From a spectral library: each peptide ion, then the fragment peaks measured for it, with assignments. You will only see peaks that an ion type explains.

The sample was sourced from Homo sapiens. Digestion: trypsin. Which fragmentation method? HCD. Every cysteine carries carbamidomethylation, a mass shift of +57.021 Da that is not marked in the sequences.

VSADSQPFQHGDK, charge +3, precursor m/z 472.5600
110.073,5 = Imm-H | 129.104,14 = y1-18 |
130.088,4 = y1-17 | 131.083,9 = internal SA-28 |
147.115,9 = y1 | 159.079,13 = internal SA |
159.115,28 = a2 | 187.073,7 = internal AD |
187.110,13 = b2 | 203.069,3 = internal DS |
216.101,9 = internal SQ | 240.137,3 = b3-18 |
274.105,14 = internal SAD | 302.138,32 = y3-17 |
319.166,8 = y3 | 361.141,3 = internal SADS |
414.710,8 = y7^2 | 456.226,12 = y4 |
469.734,3 = y8-18^2 | 470.230,4 = y8-17^2 |
567.266,9 = y5-17 | 579.773,5 = y10^2 |
584.285,4 = y5 | 606.777,4 = y11-17^2 |
615.296,9 = y11^2 | 658.801,21 = y12^2 |
731.358,10 = y6 | 810.395,4 = y7-18 |
828.409,100 = y7 | 939.436,4 = y8-17 |
1158.537,3 = y10
Match probability: 99%

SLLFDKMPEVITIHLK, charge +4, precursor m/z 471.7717
104.053,5 = Imm-M | 110.072,7 = Imm-H |
120.081,25 = Imm-F | 129.103,10 = y1-18 |
173.129,100 = a2 | 201.124,31 = b2 |
227.102,7 = internal PE | 244.129,7 = internal DK |
251.151,3 = internal IH | 260.196,6 = y2 |
326.170,5 = internal PEV | 352.199,7 = internal TIH |
362.742,7 = y6^2 | 391.196,3 = internal FDK |
397.256,12 = y3 | 465.281,7 = internal ITIH |
510.339,8 = y4 | 522.239,7 = internal FDKM |
525.320,7 = y9^2 | 525.823,7 = y9^2 13C |
611.389,38 = y5 | 724.470,20 = y6 |
823.539,6 = y7 | 1049.635,17 = y9 |
1180.674,3 = y10
Match probability: 99%

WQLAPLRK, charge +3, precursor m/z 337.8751
84.045,14 = Imm-Q-17 | 84.081,31 = Imm-K-17 |
86.097,100 = Imm-L/I | 101.071,5 = Imm-Q |
129.102,11 = y1-18 | 130.086,5 = y1-17 |
147.112,9 = y1 | 157.133,9 = internal LA-28 |
159.091,96 = Imm-W | 185.130,4 = internal LA |
257.179,4 = y4^2 | 298.117,13 = b2-17 |
303.212,5 = y2 | 315.144,11 = b2 |
416.294,16 = y3 | 496.323,5 = y4-17 |
513.349,60 = y4 | 584.382,19 = y5
Match probability: 99%